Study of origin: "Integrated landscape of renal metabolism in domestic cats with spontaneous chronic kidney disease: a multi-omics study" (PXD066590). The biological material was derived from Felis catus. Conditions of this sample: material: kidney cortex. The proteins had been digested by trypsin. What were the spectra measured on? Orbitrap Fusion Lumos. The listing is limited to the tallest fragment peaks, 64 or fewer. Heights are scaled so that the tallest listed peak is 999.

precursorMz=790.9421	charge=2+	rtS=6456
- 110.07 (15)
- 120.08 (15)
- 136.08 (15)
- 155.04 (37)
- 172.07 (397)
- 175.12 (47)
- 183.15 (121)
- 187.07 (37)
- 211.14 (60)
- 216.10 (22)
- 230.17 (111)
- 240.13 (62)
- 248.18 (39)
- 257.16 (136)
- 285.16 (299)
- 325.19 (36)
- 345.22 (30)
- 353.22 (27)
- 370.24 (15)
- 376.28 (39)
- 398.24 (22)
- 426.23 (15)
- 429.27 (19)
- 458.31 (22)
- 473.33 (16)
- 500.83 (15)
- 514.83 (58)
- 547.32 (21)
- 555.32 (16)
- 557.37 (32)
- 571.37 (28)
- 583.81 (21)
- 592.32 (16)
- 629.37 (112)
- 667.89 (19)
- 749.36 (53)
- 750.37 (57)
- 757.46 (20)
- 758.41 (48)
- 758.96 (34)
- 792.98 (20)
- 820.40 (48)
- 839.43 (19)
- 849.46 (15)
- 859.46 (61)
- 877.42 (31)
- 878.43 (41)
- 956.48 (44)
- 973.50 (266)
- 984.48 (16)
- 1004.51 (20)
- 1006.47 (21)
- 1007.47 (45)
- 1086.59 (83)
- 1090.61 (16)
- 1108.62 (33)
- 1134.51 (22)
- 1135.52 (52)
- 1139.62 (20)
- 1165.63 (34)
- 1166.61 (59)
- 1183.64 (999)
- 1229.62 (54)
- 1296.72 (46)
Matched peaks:
175.12 → y1
345.22 → y3
458.31 → y4
629.37 → y6
758.41 → y7
859.46 → y8
973.50 → y9
1086.59 → y10
1183.64 → y11
592.32 → y11^2
1296.72 → y12
172.07 → b2
285.16 → b3
398.24 → b4
555.32 → y5-17
956.48 → y9-17
1165.63 → y11-18
1166.61 → y11-17
583.81 → y11-17^2
155.04 → b2-17
257.16 → a3
370.24 → a4
183.15 → int(LP-28)
187.07 → int(EG)
211.14 → int(LP)
216.10 → int(NT)
325.19 → int(PIN)
426.23 → int(PINT)
Shortlist:
1. GNILPINTEGNIGIR (very high)
Mods: none
Chemical formula: C68H117N21O22
Theoretical neutral mass: 1579.8682 Da
Precursor mass error: +0.9 ppm
Explained intensity: 73%
Protein match: medium-chain acyl-CoA ligase (ACSM1, A0ABI7Z394)
Location: 405-419
Organism: Felis catus
Precursor neutral mass: 1579.870 Da